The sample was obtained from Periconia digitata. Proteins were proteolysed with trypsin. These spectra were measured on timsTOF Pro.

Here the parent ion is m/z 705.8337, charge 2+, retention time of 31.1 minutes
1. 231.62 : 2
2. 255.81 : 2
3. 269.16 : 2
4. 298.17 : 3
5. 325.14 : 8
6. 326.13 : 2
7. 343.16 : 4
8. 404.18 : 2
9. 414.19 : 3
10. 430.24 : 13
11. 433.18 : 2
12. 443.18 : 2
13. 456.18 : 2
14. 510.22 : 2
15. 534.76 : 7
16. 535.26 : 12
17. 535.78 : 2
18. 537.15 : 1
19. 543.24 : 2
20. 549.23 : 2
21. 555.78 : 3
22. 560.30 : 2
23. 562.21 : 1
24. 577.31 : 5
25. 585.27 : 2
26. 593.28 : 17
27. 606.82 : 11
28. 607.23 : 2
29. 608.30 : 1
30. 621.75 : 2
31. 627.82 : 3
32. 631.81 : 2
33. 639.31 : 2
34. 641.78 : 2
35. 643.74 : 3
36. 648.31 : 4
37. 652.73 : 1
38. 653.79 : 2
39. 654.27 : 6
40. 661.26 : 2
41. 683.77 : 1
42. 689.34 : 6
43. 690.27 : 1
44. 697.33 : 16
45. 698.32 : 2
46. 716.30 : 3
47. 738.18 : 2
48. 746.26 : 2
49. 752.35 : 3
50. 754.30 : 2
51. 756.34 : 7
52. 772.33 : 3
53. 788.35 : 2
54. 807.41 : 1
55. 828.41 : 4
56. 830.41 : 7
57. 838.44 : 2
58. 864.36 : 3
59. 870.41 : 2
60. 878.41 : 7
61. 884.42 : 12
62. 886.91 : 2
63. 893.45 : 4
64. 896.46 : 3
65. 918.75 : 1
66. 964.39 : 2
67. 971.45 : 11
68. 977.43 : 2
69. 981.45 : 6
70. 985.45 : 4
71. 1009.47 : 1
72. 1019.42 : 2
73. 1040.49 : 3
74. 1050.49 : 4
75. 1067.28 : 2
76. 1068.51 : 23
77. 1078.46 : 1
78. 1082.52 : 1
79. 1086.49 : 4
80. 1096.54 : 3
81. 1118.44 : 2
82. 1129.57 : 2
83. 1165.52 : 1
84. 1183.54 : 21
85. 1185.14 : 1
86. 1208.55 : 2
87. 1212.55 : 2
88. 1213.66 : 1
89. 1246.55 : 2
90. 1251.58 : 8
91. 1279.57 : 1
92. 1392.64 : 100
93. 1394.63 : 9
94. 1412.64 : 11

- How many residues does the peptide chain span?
  12 residues.

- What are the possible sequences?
  QVDPSGSYFPWK (confident)

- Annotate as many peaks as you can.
  - y3, 430.24
- y4, 577.31
- y7, 884.42
- y8, 971.45
- y9, 1068.51
- y9²⁺, 534.76
- y10, 1183.54
- b3, 343.16
- b10, 1078.46
- y9-H2O, 1050.49
- y10-H2O, 1165.52
- b3-H2O, 325.14
- b3-NH3, 326.13
- b5-NH3, 510.22
- b7-NH3, 654.27
- b9-NH3, 964.39
- b11-H2O, 1246.55
- precursor-NH3²⁺, 697.33